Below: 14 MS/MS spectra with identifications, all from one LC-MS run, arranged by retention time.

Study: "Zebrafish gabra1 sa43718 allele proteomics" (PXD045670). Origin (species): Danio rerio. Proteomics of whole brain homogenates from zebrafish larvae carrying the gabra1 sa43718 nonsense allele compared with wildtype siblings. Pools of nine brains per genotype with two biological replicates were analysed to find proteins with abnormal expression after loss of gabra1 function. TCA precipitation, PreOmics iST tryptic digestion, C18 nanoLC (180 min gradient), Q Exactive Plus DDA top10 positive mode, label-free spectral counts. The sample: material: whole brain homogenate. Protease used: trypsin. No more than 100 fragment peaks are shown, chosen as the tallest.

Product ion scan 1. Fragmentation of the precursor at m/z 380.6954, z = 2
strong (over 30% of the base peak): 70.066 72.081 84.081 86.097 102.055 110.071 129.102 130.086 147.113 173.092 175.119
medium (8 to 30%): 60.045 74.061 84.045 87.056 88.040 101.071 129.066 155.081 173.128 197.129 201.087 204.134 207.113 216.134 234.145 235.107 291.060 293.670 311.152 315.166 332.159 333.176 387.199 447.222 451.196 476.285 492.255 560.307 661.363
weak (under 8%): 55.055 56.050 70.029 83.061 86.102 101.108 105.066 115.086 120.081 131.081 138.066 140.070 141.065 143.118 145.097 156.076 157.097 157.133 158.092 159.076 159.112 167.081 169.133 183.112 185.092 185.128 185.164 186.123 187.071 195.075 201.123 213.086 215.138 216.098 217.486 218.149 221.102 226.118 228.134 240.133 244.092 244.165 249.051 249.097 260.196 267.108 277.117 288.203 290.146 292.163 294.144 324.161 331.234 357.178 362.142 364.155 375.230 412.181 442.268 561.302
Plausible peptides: {"AELNEGK": "95%"}
Assigned peaks: 84.045 = imm E-H2O | 84.081 = imm K-NH3 | 86.097 = imm L/I | 87.056 = imm N | 101.108 = imm K | 102.055 = imm E | 129.102 = y1-H2O | 130.086 = y1-NH3 | 147.113 = y1 | 173.092 = a2 | 186.123 = y2-H2O | 201.087 = b2 | 204.134 = y2 | 315.166 = y3-H2O | 333.176 = y3 | 357.178 = int. ELN | 447.222 = y4 | 560.307 = y5

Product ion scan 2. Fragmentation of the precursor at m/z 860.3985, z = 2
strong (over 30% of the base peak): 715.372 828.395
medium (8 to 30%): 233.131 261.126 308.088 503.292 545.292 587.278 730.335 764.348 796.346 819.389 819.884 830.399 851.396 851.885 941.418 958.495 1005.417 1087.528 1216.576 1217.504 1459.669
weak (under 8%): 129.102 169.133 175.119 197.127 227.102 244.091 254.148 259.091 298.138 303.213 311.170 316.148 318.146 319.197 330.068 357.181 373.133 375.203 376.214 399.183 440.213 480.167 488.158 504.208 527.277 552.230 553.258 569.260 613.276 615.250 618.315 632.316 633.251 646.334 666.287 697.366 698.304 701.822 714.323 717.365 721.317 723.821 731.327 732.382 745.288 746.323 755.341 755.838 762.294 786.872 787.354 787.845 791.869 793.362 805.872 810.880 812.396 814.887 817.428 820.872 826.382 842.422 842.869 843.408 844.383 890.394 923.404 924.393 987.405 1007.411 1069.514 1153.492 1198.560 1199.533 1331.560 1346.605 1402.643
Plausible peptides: {"M(ox)LGGEEEKDPDAERK": "99%"}
Assigned peaks: 129.102 = y1-H2O | 197.127 = b2-CH4SO | 233.131 = a2 | 244.091 = int. GGE | 254.148 = b3-CH4SO | 259.091 = int. EE | 261.126 = b2 | 303.213 = y2 | 311.170 = b4-CH4SO | 318.146 = b3 | 373.133 = int. GGEE | 440.213 = b5-CH4SO | 503.292 = y4 | 504.208 = b5 | 569.260 = b6-CH4SO | 615.250 = b6-H2O | 618.315 = y5 | 633.251 = b6 | 697.366 = y6-H2O | 701.822 = y12 2+ | 715.372 = y6 | 730.335 = y13 2+ | 762.294 = b7 | 786.872 = y14 2+ | 787.354 = b14 2+ | 812.396 = y7-H2O | 828.395 = precursor-CH4SO 2+ | 830.399 = y7 | 851.396 = precursor-H2O 2+ | 851.885 = precursor-NH3 2+ | 890.394 = b8 | 941.418 = b9-CH4SO | 958.495 = y8 | 987.405 = b9-H2O | 1005.417 = b9 | 1069.514 = y9-H2O | 1087.528 = y9 | 1153.492 = b11-CH4SO | 1198.560 = y10-H2O | 1199.533 = y10-NH3 | 1216.576 = y10 | 1217.504 = b11 | 1402.643 = y12 | 1459.669 = y13

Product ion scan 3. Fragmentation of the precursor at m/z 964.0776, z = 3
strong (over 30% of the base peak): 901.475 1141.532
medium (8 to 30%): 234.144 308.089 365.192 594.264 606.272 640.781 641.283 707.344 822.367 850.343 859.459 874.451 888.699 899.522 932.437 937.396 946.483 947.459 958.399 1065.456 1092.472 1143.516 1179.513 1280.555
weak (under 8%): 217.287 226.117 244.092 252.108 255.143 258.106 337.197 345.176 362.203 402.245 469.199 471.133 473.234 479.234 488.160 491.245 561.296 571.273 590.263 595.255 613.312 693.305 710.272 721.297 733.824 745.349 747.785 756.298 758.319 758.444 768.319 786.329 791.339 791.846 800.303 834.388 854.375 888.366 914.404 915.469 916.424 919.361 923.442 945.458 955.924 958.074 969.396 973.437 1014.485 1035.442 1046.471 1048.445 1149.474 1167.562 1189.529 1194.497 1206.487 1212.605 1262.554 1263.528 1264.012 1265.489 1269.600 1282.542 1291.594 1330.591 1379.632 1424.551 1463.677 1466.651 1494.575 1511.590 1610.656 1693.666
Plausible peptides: {"GGIHNDLDDQEDDSVTSGGKEDDEQSK": "99%"}
Assigned peaks: 234.144 = y2 | 337.197 = a4 | 345.176 = y3-NH3 | 362.203 = y3 | 365.192 = b4 | 469.199 = b9 2+ | 473.234 = y4-H2O | 479.234 = b5 | 488.160 = int. DDQE | 491.245 = y4 | 590.263 = y11 2+ | 594.264 = b6 | 606.272 = y5 | 640.781 = y12 2+ | 641.283 = y12 2+ 13C | 707.344 = b7 | 721.297 = y6 | 733.824 = y14 2+ | 747.785 = b14-NH3 2+ | 756.298 = b14 2+ | 791.339 = y15 2+ | 791.846 = y15 2+ 13C | 822.367 = b8 | 850.343 = y7 | 888.366 = y24 3+ | 888.699 = y24 3+ 13C | 919.361 = b18-H2O 2+ | 937.396 = b9 | 958.074 = precursor-H2O 3+ | 958.399 = precursor-NH3 3+ | 1035.442 = y9 | 1048.445 = b10-NH3 | 1065.456 = b10 | 1092.472 = y10 | 1179.513 = y11 | 1194.497 = b11 | 1206.487 = y22 2+ | 1262.554 = y12-H2O | 1263.528 = y23 2+ | 1280.555 = y12 | 1379.632 = y13 | 1424.551 = b13 | 1466.651 = y14 | 1494.575 = b14-NH3 | 1511.590 = b14 | 1610.656 = b15 | 1693.666 = b16-H2O

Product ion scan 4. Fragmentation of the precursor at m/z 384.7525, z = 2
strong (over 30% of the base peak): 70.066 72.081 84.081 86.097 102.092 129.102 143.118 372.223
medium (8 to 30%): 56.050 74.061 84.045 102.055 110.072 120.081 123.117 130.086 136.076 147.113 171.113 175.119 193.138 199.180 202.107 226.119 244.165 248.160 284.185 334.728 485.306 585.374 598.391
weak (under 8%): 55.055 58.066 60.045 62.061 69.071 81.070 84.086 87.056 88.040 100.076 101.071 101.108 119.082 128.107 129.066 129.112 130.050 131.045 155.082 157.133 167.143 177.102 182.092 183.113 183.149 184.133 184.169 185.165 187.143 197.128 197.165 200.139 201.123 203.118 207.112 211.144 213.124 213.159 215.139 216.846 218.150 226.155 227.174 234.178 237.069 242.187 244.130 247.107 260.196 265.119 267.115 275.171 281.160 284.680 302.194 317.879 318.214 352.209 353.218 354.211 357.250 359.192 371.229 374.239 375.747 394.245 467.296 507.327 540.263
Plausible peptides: {"AVILPGAK": "99%"}
Assigned peaks: 70.066 = imm P | 72.081 = imm V | 84.081 = imm K-NH3 | 86.097 = imm L/I | 101.071 = int. GA-CO | 101.108 = imm K | 129.066 = int. GA | 129.102 = y1-H2O | 130.086 = y1-NH3 | 143.118 = a2 | 147.113 = y1 | 155.082 = int. PG | 171.113 = b2 | 183.149 = int. LP-CO | 185.165 = int. VI-CO | 199.180 = int. IL-CO | 200.139 = y2-H2O | 201.123 = y2-NH3 | 211.144 = int. LP | 213.159 = int. VI | 218.150 = y2 | 226.119 = int. PGA | 227.174 = int. IL | 275.171 = y3 | 354.211 = y4-H2O | 372.223 = y4 | 375.747 = precursor-H2O 2+ | 485.306 = y5 | 598.391 = y6

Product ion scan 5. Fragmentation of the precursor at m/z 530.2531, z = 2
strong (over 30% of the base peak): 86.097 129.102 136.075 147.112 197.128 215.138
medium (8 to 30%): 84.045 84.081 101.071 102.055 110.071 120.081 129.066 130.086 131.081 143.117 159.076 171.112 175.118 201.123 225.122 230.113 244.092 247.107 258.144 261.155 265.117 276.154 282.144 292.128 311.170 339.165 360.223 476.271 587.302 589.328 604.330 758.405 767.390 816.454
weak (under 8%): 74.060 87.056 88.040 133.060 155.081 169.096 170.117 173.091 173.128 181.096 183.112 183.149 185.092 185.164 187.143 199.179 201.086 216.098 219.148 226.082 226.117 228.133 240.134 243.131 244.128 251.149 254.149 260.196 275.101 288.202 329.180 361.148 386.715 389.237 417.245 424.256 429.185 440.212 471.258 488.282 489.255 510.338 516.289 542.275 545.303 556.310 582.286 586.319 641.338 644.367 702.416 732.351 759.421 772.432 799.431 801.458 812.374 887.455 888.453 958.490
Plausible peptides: {"EYYQSLEK": "99%"}
Assigned peaks: 84.045 = imm E-H2O | 84.081 = imm K-NH3 | 86.097 = imm L/I | 101.071 = imm Q | 102.055 = a1 | 129.102 = y1-H2O | 130.086 = y1-NH3 | 136.075 = imm Y | 147.112 = y1 | 258.144 = y2-H2O | 265.117 = a2 | 275.101 = b2-H2O | 276.154 = y2 | 311.170 = int. QSL-H2O | 329.180 = int. QSL | 389.237 = y3 | 476.271 = y4 | 586.319 = y5-H2O | 587.302 = y5-NH3 | 604.330 = y5 | 767.390 = y6
Probable second peptide in the scan: EIGGLTQVNK, 2+, precursor 529.80. Ions: 243.131 = b2 | 261.155 = y2 | 360.223 = y3 | 488.282 = y4 | 589.328 = y5 | 702.416 = y6 | 816.454 = y8

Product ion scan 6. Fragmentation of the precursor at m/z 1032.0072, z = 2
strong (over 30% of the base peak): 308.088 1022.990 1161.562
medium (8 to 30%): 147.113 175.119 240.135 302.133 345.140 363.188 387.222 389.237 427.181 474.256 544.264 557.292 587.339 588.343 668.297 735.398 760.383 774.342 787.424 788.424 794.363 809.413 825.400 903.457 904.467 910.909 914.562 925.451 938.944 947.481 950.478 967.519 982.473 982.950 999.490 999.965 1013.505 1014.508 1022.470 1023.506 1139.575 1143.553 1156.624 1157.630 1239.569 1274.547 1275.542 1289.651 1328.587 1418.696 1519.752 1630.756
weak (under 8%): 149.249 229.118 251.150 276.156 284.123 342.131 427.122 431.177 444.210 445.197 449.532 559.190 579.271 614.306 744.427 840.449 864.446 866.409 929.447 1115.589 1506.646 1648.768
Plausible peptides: {"VSDIETEKPAEETGTISEK": "99%"}
Assigned peaks: 147.113 = y1 | 276.156 = y2 | 284.123 = b3-H2O | 302.133 = b3 | 363.188 = y3 | 427.181 = int. PAEE | 431.177 = int. AEET | 544.264 = b5 | 735.398 = y7 | 760.383 = y14 2+ | 774.342 = b7 | 794.363 = b15 2+ | 864.446 = y8 | 938.944 = y17 2+ | 982.473 = y18 2+ | 999.490 = b9 | 1022.990 = precursor-H2O 2+ | 1023.506 = precursor-NH3 2+ | 1143.553 = y11-H2O | 1161.562 = y11 | 1289.651 = y12 | 1418.696 = y13 | 1519.752 = y14 | 1630.756 = y15-H2O | 1648.768 = y15

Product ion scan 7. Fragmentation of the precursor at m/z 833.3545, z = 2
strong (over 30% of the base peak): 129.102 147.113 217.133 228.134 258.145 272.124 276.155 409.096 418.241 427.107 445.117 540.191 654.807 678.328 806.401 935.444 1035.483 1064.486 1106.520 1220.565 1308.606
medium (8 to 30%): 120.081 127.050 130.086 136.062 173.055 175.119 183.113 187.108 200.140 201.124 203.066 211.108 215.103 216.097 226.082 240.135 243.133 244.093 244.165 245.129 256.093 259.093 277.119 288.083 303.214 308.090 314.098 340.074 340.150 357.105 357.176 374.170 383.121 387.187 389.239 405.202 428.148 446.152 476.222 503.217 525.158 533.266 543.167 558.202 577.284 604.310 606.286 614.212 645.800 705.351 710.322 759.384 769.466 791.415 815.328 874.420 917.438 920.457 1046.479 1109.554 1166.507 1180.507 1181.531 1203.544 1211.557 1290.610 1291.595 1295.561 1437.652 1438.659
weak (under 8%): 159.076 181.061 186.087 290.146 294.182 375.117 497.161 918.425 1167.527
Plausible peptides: {"GDDSANADEITTAEEK": "99%"}
Assigned peaks: 129.102 = y1-H2O | 130.086 = y1-NH3 | 147.113 = y1 | 173.055 = b2 | 258.145 = y2-H2O | 276.155 = y2 | 288.083 = b3 | 357.105 = b4-H2O | 375.117 = b4 | 387.187 = y3-H2O | 405.202 = y3 | 446.152 = b5 | 543.167 = b6-NH3 | 577.284 = y5 | 678.328 = y6 | 791.415 = y7 | 920.457 = y8 | 1035.483 = y9 | 1106.520 = y10 | 1203.544 = y11-NH3 | 1220.565 = y11 | 1291.595 = y12
Probable second peptide in the scan: LNEPFEETTADDRK, 2+, precursor 832.89. Ions: 228.134 = b2 | 303.214 = y2 | 357.176 = b3 | 418.241 = y3 | 533.266 = y4 | 705.351 = y6 | 806.401 = y7 | 935.444 = y8 | 1064.486 = y9 | 1211.557 = y10 | 1308.606 = y11 | 1437.652 = y12

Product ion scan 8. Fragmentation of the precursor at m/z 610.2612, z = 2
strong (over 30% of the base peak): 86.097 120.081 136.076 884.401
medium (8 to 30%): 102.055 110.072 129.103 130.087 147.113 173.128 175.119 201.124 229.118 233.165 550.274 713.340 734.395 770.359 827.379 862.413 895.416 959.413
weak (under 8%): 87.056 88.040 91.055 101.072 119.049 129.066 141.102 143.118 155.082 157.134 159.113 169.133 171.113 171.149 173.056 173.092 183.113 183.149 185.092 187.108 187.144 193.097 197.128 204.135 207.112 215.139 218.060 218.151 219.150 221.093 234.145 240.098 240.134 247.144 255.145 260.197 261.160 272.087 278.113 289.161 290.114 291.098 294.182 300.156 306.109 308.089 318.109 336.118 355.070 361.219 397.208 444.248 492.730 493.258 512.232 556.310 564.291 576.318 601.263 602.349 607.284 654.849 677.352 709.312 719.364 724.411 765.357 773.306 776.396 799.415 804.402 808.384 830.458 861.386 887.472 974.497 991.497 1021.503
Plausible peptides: {"DGYGGGYGGFGGR": "99%"}
Assigned peaks: 88.040 = a1 | 120.081 = imm F | 136.076 = imm Y | 173.056 = b2 | 175.119 = y1 | 278.113 = int. GYG | 289.161 = y3 | 318.109 = b3-H2O | 336.118 = b3 | 550.274 = y6 | 713.340 = y7 | 770.359 = y8 | 827.379 = y9 | 884.401 = y10

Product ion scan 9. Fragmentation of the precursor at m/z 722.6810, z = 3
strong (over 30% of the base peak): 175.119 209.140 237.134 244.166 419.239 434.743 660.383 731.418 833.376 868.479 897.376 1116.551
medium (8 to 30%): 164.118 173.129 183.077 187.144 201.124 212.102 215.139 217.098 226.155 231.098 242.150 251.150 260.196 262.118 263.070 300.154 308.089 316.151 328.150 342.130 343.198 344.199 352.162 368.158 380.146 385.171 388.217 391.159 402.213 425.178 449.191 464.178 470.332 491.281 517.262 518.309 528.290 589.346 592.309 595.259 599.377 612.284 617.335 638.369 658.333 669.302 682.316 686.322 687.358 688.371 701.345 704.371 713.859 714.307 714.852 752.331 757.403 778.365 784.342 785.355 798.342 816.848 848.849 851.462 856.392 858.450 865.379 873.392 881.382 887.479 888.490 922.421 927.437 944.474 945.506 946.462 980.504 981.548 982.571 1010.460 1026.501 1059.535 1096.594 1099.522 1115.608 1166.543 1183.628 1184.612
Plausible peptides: {"HVDM(ox)LGEM(ox)LQEHDEPILK": "99%"}
Assigned peaks: 187.144 = y3 2+ | 209.140 = a2 | 237.134 = b2 | 260.196 = y2 | 352.162 = b3 | 470.332 = y4 | 599.377 = y5 | 612.284 = b5 | 669.302 = b6 | 701.345 = precursor-CH4SO 3+ | 798.342 = b7 | 848.849 = b14 2+ | 851.462 = y7 | 881.382 = b8-CH4SO | 897.376 = b15 2+ | 980.504 = y8 | 1010.460 = b17 2+
Probable second peptide in the scan: FNSDLHAAAVPFR, 2+, precursor 722.87. Ions: 175.119 = y1 | 262.118 = b2 | 419.239 = y3 | 464.178 = b4 | 518.309 = y4 | 589.346 = y5 | 660.383 = y6 | 731.418 = y7 | 785.355 = b7 | 856.392 = b8 | 868.479 = y8 | 927.437 = b9 | 1026.501 = b10 | 1096.594 = y10 | 1183.628 = y11

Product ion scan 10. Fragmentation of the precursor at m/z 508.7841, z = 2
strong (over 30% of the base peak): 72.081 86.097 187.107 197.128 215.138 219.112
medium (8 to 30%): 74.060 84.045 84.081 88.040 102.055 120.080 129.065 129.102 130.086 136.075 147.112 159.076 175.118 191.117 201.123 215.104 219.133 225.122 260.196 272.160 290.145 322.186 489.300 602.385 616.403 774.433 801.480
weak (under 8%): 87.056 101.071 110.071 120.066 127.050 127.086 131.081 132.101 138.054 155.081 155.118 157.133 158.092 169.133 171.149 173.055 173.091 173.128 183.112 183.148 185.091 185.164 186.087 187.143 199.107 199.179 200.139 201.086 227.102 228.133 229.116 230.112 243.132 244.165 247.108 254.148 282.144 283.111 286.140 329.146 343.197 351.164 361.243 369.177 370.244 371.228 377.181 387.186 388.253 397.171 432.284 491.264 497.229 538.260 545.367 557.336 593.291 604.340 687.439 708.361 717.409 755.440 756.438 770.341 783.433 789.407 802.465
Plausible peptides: {"EIGDLTQLK": "99%"}
Assigned peaks: 74.060 = imm T | 84.045 = imm E-H2O | 84.081 = imm K-NH3 | 86.097 = imm L/I | 88.040 = imm D | 101.071 = imm Q | 102.055 = a1 | 129.102 = y1-H2O | 130.086 = y1-NH3 | 147.112 = y1 | 215.138 = a2 | 225.122 = b2-H2O | 243.132 = b2 | 260.196 = y2 | 272.160 = a3 | 282.144 = b3-H2O | 286.140 = int. IGD | 343.197 = int. LTQ | 370.244 = y3-H2O | 371.228 = y3-NH3 | 387.186 = int. GDLT | 388.253 = y3 | 397.171 = b4-H2O | 489.300 = y4 | 602.385 = y5 | 717.409 = y6 | 774.433 = y7

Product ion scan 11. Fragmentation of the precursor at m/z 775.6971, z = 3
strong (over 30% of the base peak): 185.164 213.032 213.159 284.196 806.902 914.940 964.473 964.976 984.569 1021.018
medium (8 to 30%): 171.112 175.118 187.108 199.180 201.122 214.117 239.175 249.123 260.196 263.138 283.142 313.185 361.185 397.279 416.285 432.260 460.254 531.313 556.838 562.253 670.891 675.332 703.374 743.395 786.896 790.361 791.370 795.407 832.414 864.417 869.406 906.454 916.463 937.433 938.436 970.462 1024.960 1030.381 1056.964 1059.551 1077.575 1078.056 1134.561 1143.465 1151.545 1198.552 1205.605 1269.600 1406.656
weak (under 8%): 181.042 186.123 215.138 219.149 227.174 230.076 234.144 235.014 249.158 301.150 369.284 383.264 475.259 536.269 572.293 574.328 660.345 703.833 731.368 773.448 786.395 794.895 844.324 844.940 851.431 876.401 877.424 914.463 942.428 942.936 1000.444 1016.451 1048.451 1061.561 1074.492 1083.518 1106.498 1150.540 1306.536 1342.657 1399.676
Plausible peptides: {"IVNDDQSFHADIYM(ox)EDGVIK": "99%"}
Assigned peaks: 185.164 = a2 | 213.159 = b2 | 260.196 = y2 | 416.285 = y4 | 531.313 = y5 | 660.345 = y6 | 703.833 = y12 2+ | 743.395 = y7-CH4SO | 790.361 = y7-NH3 | 876.401 = y15-NH3 2+ | 906.454 = y8-CH4SO | 942.428 = y16 2+ | 942.936 = y16 2+ 13C | 970.462 = y8 | 1024.960 = y18-CH4SO 2+ | 1048.451 = y18-NH3 2+ | 1056.964 = y18 2+ | 1074.492 = y19-CH4SO 2+ | 1083.518 = y9 | 1106.498 = y19 2+ | 1134.561 = y10-CH4SO | 1198.552 = y10 | 1205.605 = y11-CH4SO | 1269.600 = y11 | 1342.657 = y12-CH4SO | 1406.656 = y12
Probable second peptide in the scan: VAIIVTDGRPQDQVEEVSAAAR, 3+, precursor 775.41. Ions: 171.112 = b2 | 175.118 = y1 | 284.196 = b3 | 397.279 = b4 | 475.259 = y5 | 574.328 = y6 | 703.374 = y7 | 832.414 = y8 | 1399.676 = y13

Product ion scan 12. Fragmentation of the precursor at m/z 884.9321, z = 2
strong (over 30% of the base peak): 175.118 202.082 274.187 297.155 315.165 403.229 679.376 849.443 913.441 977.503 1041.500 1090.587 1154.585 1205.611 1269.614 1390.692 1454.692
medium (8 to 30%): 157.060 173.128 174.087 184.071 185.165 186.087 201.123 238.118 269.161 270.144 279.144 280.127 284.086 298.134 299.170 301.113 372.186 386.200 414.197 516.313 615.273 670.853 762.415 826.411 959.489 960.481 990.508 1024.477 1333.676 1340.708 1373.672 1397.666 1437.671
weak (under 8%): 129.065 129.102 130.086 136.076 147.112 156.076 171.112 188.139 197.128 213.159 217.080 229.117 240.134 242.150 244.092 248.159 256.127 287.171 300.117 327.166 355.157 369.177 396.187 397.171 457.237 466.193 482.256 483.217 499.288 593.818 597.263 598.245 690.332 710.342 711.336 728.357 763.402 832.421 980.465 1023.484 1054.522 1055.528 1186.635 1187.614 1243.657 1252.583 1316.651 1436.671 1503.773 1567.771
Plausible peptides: {"NSIGQDIQSM(ox)YLEVR": "99%"}
Assigned peaks: 136.076 = imm Y | 171.112 = int. IG | 173.128 = int. SI-CO | 174.087 = a2 | 175.118 = y1 | 184.071 = b2-H2O | 186.087 = int. GQ | 201.123 = int. SI | 202.082 = b2 | 229.117 = int. DI | 242.150 = int. IQ | 244.092 = int. QD | 274.187 = y2 | 287.171 = a3 | 297.155 = b3-H2O | 299.170 = int. IGQ | 301.113 = int. GQD | 315.165 = b3 | 355.157 = b4-NH3 | 372.186 = b4 | 386.200 = y3-NH3 | 403.229 = y3 | 414.197 = int. IGQD | 483.217 = b5-NH3 | 499.288 = y4-NH3 | 516.313 = y4 | 597.263 = b6-H2O | 598.245 = b6-NH3 | 615.273 = b6 | 679.376 = y5 | 690.332 = y11-H2O 2+ | 710.342 = b7-H2O | 711.336 = b7-NH3 | 728.357 = b7 | 762.415 = y6-CH4SO | 826.411 = y6 | 849.443 = y7-CH4SO | 913.441 = y7 | 977.503 = y8-CH4SO | 1023.484 = y8-H2O | 1024.477 = y8-NH3 | 1041.500 = y8 | 1090.587 = y9-CH4SO | 1154.585 = y9 | 1205.611 = y10-CH4SO | 1252.583 = y10-NH3 | 1269.614 = y10 | 1333.676 = y11-CH4SO | 1390.692 = y12-CH4SO | 1397.666 = y11 | 1436.671 = y12-H2O | 1437.671 = y12-NH3 | 1454.692 = y12 | 1503.773 = y13-CH4SO | 1567.771 = y13
Probable second peptide in the scan: VLDTPGPVGGLDATDITK, 2+, precursor 884.97. Ions: 147.112 = y1 | 213.159 = b2 | 248.159 = y2 | 990.508 = y10 | 1186.635 = y12 | 1243.657 = y13 | 1340.708 = y14

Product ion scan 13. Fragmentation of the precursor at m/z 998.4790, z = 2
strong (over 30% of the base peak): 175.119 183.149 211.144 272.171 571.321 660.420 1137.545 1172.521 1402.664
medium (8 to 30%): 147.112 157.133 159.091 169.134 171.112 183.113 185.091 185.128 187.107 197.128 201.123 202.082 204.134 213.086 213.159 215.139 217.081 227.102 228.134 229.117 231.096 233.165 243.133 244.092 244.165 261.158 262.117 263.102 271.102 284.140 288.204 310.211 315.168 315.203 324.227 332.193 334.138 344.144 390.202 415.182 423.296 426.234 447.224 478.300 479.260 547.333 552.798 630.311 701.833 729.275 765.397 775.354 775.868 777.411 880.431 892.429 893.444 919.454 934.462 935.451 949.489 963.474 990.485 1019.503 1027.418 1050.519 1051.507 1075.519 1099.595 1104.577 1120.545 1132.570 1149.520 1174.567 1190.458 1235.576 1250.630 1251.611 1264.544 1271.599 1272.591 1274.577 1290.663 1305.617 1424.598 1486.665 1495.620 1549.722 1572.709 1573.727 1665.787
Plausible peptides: {"VEDAMEAISGLDNTAFQGK": "90%"}
Assigned peaks: 147.112 = y1 | 187.107 = y2-NH3 | 201.123 = a2 | 204.134 = y2 | 229.117 = b2 | 315.168 = y3-NH3 | 332.193 = y3 | 344.144 = b3 | 415.182 = b4 | 479.260 = y4 | 765.397 = y7 | 1050.519 = y10 | 1137.545 = y11 | 1250.630 = y12
Probable second peptide in the scan: ALFDFPGNDDEDLPFRK, 2+, precursor 998.48. Ions: 185.128 = b2 | 447.224 = b4 | 547.333 = y4 | 660.420 = y5 | 1402.664 = y12 | 1549.722 = y13

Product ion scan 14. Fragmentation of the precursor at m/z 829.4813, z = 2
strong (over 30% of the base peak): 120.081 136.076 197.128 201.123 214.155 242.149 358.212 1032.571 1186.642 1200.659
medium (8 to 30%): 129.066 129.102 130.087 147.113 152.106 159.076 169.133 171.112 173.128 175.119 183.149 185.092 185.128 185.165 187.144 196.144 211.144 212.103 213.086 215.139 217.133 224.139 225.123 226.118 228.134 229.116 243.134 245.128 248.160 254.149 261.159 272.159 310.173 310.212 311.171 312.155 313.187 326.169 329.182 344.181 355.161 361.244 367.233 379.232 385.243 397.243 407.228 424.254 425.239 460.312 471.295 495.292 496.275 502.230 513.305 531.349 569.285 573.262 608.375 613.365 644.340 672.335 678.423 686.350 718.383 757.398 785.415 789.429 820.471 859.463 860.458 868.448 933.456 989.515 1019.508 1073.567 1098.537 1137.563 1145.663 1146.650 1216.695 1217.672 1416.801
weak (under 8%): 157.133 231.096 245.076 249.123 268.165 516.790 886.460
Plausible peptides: {"QLSIALPQEFAVLTK": "99%"}
Assigned peaks: 120.081 = imm F | 129.102 = y1-H2O | 130.087 = y1-NH3 | 147.113 = y1 | 214.155 = a2 | 224.139 = b2-H2O | 225.123 = b2-NH3 | 242.149 = b2 | 248.160 = y2 | 254.149 = int. SIA-H2O | 272.159 = int. SIA | 311.171 = b3-H2O | 312.155 = b3-NH3 | 329.182 = b3 | 355.161 = int. PQE | 361.244 = y3 | 385.243 = int. LSIA | 424.254 = b4-H2O | 425.239 = b4-NH3 | 460.312 = y4 | 495.292 = b5-H2O | 496.275 = b5-NH3 | 502.230 = int. PQEF | 513.305 = b5 | 516.790 = y9 2+ | 531.349 = y5 | 573.262 = int. PQEFA | 608.375 = b6-H2O | 672.335 = int. PQEFAV | 678.423 = y6 | 820.471 = precursor-H2O 2+ | 1032.571 = y9 | 1145.663 = y10 | 1216.695 = y11 | 1416.801 = y13